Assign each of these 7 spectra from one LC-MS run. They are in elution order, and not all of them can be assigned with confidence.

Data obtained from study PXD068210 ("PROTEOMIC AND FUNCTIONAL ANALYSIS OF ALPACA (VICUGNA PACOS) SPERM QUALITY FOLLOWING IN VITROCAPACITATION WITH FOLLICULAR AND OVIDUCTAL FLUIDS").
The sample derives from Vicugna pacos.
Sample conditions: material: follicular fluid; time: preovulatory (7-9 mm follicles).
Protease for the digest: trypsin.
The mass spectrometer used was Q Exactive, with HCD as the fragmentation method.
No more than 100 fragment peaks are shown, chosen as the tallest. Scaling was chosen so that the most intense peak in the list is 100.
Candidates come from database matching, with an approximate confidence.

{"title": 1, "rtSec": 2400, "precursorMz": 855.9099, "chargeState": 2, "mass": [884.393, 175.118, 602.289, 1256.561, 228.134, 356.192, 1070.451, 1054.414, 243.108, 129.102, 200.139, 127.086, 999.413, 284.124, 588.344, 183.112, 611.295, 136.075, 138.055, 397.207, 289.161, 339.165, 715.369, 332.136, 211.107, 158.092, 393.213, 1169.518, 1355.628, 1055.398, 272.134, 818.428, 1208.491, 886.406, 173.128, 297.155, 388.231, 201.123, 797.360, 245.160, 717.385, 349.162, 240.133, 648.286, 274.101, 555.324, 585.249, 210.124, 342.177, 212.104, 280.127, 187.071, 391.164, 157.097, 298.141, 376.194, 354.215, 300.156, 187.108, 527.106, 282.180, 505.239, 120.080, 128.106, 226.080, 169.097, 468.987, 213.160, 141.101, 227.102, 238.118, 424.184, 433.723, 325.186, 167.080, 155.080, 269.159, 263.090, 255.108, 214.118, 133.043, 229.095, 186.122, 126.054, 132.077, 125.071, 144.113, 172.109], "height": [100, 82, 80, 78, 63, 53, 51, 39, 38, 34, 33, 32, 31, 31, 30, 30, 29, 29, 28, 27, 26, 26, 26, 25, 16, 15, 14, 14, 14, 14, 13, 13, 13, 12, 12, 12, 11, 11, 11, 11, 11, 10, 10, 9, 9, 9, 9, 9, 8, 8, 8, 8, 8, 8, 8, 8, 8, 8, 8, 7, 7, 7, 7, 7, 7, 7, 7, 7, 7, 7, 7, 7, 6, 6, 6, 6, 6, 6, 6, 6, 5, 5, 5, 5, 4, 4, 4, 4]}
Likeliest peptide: LNQVSVADSGEYVC(pam)R [highly likely, 90%]
Precursor error: +0.6 ppm | Protein's organism: Vicugna pacos | Observed mass: 1709.805 Da
Labelled peaks: {"175.118": "y1", "349.162": "y2", "611.295": "y4", "797.360": "y6", "884.393": "y7", "999.413": "y8", "1070.451": "y9", "1169.518": "y10", "1256.561": "y11", "1355.628": "y12", "228.134": "b2", "356.192": "b3", "158.092": "y1-NH3", "332.136": "y2-NH3", "210.124": "b2-H2O", "211.107": "b2-NH3", "339.165": "b3-NH3", "200.139": "a2", "169.097": "int. VS-H2O", "187.071": "int. AD", "187.108": "int. VS", "243.108": "int. NQ", "274.101": "int. ADS", "342.177": "int. NQV", "136.075": "immonium Y"}

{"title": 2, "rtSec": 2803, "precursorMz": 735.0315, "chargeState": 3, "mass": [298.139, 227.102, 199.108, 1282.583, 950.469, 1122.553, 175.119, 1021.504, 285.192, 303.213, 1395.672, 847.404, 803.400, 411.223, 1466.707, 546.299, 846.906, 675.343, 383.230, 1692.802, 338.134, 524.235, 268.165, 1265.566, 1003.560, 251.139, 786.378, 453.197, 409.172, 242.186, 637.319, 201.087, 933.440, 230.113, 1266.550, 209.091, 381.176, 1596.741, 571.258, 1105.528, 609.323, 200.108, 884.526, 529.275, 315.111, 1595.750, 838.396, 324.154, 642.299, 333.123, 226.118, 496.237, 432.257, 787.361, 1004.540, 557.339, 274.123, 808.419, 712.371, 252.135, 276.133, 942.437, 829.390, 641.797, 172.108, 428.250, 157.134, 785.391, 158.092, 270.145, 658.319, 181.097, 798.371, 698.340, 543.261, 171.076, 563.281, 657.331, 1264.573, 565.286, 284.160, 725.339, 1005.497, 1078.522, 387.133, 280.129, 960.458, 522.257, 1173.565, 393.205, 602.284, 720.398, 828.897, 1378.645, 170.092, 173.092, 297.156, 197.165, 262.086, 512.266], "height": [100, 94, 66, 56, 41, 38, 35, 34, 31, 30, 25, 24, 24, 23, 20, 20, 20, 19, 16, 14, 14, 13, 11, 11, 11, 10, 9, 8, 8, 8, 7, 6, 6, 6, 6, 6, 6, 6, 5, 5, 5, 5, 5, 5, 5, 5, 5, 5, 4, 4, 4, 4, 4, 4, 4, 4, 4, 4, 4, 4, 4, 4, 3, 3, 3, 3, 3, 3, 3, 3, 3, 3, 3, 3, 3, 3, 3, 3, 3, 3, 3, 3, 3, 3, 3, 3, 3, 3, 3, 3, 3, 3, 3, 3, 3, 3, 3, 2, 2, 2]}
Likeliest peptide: LK(carb)PEPEALC(cam)TAFQENEKR [highly likely, 90%]
Precursor error: -0.6 ppm | Protein's organism: Vicugna pacos | Observed mass: 2202.073 Da
Labelled peaks: {"175.119": "y1", "303.213": "y2", "432.257": "y3", "546.299": "y4", "675.343": "y5", "803.400": "y6", "950.469": "y7", "1021.504": "y8", "1122.553": "y9", "1282.583": "y10", "641.797": "y10^2", "1395.672": "y11", "698.340": "y11^2", "1466.707": "y12", "1595.750": "y13", "798.371": "y13^2", "1692.802": "y14", "846.906": "y14^2", "285.192": "b2", "808.419": "b7", "829.390": "b14^2", "158.092": "y1-NH3", "529.275": "y4-NH3", "657.331": "y5-H2O", "658.319": "y5-NH3", "785.391": "y6-H2O", "786.378": "y6-NH3", "933.440": "y7-NH3", "1105.528": "y9-NH3", "1264.573": "y10-H2O", "1265.566": "y10-NH3", "1378.645": "y11-NH3", "725.339": "y12-NH3^2", "838.396": "y14-NH3^2", "268.165": "b2-NH3", "173.092": "int. TA", "199.108": "int. PE-CO", "201.087": "int. EA", "209.091": "int. PE-H2O", "227.102": "int. PE", "262.086": "int. C(cam)T", "274.123": "int. LC(cam)", "276.133": "int. FQ", "280.129": "int. PEA-H2O", "298.139": "int. PEA", "315.111": "int. C(cam)TA-H2O", "324.154": "int. PEP", "333.123": "int. C(cam)TA", "411.223": "int. PEAL", "453.197": "int. PEPE", "524.235": "int. PEPEA", "571.258": "int. PEALC(cam)", "637.319": "int. PEPEAL", "642.299": "y10^2+i", "847.404": "y14^2+i", "1596.741": "y13+i"}

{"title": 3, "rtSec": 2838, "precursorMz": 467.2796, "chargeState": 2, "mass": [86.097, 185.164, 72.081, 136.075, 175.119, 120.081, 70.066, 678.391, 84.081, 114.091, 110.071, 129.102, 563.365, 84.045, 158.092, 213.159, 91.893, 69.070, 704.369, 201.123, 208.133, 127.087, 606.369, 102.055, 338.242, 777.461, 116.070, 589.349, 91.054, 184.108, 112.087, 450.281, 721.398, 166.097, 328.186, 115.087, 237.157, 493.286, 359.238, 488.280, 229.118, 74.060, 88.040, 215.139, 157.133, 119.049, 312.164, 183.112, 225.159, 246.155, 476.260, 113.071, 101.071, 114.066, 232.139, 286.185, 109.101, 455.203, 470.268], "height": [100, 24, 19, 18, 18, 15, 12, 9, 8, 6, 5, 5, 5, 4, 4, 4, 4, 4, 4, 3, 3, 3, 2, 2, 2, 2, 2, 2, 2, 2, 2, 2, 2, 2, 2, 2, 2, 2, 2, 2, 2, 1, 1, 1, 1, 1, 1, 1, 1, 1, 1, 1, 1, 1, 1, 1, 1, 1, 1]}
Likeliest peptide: IVDLFK(carb)R [less likely, 30%]; else none of these [more likely than not, 70%]
Observed mass: 932.545 Da
Labelled peaks: {"175.119": "y1", "493.286": "y3", "606.369": "y4", "721.398": "y5", "213.159": "b2", "328.186": "b3", "158.092": "y1-NH3", "476.260": "y3-NH3", "589.349": "y4-NH3", "704.369": "y5-NH3", "185.164": "a2", "201.123": "int. DL-CO", "229.118": "int. DL", "72.081": "immonium V", "86.097": "immonium L/I", "88.040": "immonium D", "112.087": "immonium R-NH3", "120.081": "immonium F"}

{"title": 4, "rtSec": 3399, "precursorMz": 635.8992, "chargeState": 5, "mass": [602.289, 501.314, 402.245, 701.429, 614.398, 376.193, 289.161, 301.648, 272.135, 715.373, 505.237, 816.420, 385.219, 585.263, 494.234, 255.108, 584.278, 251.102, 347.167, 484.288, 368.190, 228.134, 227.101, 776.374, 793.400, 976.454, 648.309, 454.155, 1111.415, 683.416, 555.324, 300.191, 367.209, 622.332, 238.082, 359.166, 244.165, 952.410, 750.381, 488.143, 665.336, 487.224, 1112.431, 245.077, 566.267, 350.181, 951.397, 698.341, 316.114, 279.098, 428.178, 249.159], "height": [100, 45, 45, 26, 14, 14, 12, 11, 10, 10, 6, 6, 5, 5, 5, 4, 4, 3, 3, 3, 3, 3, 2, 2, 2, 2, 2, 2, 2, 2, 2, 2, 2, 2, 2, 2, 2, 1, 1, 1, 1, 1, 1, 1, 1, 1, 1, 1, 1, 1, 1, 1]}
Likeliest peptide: VGTKC(cam)C(cam)TLPESN(deam)RMSC(cam)AEDYLSLVLNR selected as M+1 [about even, 55%]; else none of these [about even, 45%]
Observed mass: 3174.460 Da (M+1 peak)
Labelled peaks: {"289.161": "y2", "402.245": "y3", "501.314": "y4", "614.398": "y5", "701.429": "y6", "272.135": "y2-NH3", "385.219": "y3-NH3", "484.288": "y4-NH3", "683.416": "y6-H2O", "227.101": "int. PE", "228.134": "int. LN", "245.077": "int. ED", "251.102": "int. DY-CO", "279.098": "int. DY", "300.191": "int. SLV", "316.114": "int. AED", "359.166": "int. SN(deam)R", "585.263": "int. PESN(deam)R"}

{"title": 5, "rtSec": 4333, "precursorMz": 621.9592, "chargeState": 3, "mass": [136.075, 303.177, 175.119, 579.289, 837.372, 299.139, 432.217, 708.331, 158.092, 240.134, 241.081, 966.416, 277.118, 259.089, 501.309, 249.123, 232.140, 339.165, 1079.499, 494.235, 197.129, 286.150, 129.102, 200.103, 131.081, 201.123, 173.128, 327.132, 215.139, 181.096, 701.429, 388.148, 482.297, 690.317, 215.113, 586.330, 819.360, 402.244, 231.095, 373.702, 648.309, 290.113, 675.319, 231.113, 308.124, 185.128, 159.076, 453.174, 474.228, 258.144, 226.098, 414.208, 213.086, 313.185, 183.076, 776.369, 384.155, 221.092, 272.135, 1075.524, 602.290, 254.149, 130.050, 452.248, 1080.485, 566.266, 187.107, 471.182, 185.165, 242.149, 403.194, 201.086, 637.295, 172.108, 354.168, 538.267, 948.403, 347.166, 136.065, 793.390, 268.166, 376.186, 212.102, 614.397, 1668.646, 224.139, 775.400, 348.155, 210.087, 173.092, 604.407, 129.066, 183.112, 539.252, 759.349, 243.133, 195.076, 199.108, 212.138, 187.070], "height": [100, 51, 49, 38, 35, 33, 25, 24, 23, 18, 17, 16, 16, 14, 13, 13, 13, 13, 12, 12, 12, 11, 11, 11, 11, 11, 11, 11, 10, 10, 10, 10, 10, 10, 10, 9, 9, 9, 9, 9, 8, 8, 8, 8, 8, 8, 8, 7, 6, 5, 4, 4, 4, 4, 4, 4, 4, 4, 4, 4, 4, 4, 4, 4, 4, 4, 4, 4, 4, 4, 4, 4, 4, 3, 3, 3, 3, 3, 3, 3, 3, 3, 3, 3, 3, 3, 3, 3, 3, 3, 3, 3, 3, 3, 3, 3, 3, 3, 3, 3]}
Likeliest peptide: YYGSLAQLEEEFEAGR selected as M+2 [almost certain, 99%]
Observed mass: 1862.856 Da (M+2 peak)
Labelled peaks: {"175.119": "y1", "232.140": "y2", "303.177": "y3", "432.217": "y4", "579.289": "y5", "708.331": "y6", "837.372": "y7", "966.416": "y8", "1079.499": "y9", "327.132": "b2", "384.155": "b3", "471.182": "b4", "158.092": "y1-NH3", "215.113": "y2-NH3", "286.150": "y3-NH3", "414.208": "y4-H2O", "690.317": "y6-H2O", "819.360": "y7-H2O", "948.403": "y8-H2O", "453.174": "b4-H2O", "566.266": "b5-H2O", "637.295": "b6-H2O", "299.139": "a2", "129.066": "int. AG", "172.108": "int. AQ-CO", "173.092": "int. EA-CO", "173.128": "int. SL-CO", "183.076": "int. EA-H2O", "183.112": "int. SL-H2O", "185.128": "int. LA", "200.103": "int. AQ", "201.086": "int. EA", "201.123": "int. SL", "215.139": "int. LE-CO", "221.092": "int. YG", "240.134": "int. GSL-H2O", "242.149": "int. QL", "243.133": "int. LE", "249.123": "int. EF-CO", "258.144": "int. GSL", "277.118": "int. EF", "290.113": "int. YGS-H2O", "308.124": "int. YGS", "313.185": "int. LAQ", "348.155": "int. FEA", "136.075": "immonium Y"}

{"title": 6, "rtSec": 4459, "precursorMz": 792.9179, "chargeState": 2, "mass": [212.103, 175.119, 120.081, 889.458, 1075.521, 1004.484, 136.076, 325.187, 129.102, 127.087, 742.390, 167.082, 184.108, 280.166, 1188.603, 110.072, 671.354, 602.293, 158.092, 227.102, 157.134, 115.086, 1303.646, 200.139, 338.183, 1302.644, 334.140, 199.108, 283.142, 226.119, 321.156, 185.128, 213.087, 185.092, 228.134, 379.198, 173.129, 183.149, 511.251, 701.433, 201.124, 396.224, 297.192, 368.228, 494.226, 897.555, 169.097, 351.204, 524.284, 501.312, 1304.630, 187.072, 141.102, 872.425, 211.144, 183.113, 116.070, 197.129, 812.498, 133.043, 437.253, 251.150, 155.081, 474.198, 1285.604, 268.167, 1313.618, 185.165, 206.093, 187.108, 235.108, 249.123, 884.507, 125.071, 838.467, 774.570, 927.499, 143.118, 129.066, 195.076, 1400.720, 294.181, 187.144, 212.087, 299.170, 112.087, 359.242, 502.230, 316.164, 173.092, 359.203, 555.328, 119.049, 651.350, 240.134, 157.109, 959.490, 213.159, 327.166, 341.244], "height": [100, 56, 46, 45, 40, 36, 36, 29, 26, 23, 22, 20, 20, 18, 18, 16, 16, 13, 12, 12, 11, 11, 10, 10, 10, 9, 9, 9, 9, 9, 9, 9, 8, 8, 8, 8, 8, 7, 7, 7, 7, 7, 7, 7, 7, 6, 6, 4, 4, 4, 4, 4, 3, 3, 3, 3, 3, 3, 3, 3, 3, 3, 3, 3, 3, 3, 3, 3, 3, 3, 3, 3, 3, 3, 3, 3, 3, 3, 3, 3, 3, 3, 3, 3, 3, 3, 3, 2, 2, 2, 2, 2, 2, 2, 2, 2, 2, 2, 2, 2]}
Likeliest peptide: IAPNLADFAFSVYR selected as M+1 [almost certain, 99%]
Protein's organism: Vicugna pacos | Observed mass: 1583.821 Da (M+1 peak)
Labelled peaks: {"175.119": "y1", "338.183": "y2", "437.253": "y3", "524.284": "y4", "671.354": "y5", "742.390": "y6", "889.458": "y7", "1004.484": "y8", "1075.521": "y9", "1188.603": "y10", "1302.644": "y11", "185.128": "b2", "396.224": "b4", "157.109": "y1-H2O", "158.092": "y1-NH3", "321.156": "y2-NH3", "872.425": "y7-NH3", "379.198": "b4-NH3", "157.134": "a2", "368.228": "a4", "141.102": "int. AP-CO", "169.097": "int. AP", "184.108": "int. PN-CO", "187.072": "int. AD", "187.108": "int. SV", "200.139": "int. NL-CO", "212.103": "int. PN", "228.134": "int. NL", "235.108": "int. FS", "283.142": "int. APN", "299.170": "int. NLA", "325.187": "int. PNL", "334.140": "int. ADF", "511.251": "int. PNLAD", "112.087": "immonium R-NH3", "120.081": "immonium F", "136.076": "immonium Y", "1303.646": "y11+i"}

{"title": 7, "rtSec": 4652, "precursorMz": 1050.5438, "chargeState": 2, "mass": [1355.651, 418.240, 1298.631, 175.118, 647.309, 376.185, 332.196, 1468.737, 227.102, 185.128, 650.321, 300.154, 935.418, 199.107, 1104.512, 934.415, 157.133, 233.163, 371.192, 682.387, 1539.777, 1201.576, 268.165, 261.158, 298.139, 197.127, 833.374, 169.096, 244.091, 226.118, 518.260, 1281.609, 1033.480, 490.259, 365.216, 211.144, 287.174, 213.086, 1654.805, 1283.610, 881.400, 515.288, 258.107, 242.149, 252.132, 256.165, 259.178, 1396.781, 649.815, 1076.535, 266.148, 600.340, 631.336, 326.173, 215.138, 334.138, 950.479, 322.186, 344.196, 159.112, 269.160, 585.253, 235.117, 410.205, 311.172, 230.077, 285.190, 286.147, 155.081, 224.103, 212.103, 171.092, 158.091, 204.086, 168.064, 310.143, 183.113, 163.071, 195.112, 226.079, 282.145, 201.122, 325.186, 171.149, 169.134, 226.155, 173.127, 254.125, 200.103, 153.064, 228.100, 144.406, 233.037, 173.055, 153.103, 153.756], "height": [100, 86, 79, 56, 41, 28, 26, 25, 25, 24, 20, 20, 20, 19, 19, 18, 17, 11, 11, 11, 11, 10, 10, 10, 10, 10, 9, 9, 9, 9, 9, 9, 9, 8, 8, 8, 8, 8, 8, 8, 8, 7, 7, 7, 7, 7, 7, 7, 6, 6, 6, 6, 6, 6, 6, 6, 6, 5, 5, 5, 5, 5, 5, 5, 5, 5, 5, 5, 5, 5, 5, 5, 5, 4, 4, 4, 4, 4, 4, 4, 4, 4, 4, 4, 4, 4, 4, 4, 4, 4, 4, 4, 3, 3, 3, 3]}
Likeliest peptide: ALFLDALGPPAVTGEGGDSGVR selected as M+1 [almost certain, 99%]
Protein's organism: Vicugna pacos | Observed mass: 2099.073 Da (M+1 peak)
Labelled peaks: {"175.118": "y1", "418.240": "y4", "647.309": "y7", "833.374": "y9", "934.415": "y10", "1033.480": "y11", "1201.576": "y13", "1298.631": "y14", "649.815": "y14^2", "1355.651": "y15", "1468.737": "y16", "1539.777": "y17", "1654.805": "y18", "185.128": "b2", "332.196": "b3", "631.336": "b6", "158.091": "y1-NH3", "1281.609": "y14-NH3", "157.133": "a2", "155.081": "int. GP", "169.096": "int. PA", "173.055": "int. GD", "173.127": "int. VT-CO", "183.113": "int. VT-H2O", "195.112": "int. PP", "201.122": "int. VT", "230.077": "int. GGD", "233.163": "int. LF-CO", "242.149": "int. ALG", "244.091": "int. GEG", "252.132": "int. GPP", "261.158": "int. LF", "266.148": "int. PPA", "268.165": "int. LGP", "300.154": "int. LDA", "365.216": "int. LGPP", "376.185": "int. FLD", "650.321": "y14^2+i", "935.418": "y10+i"}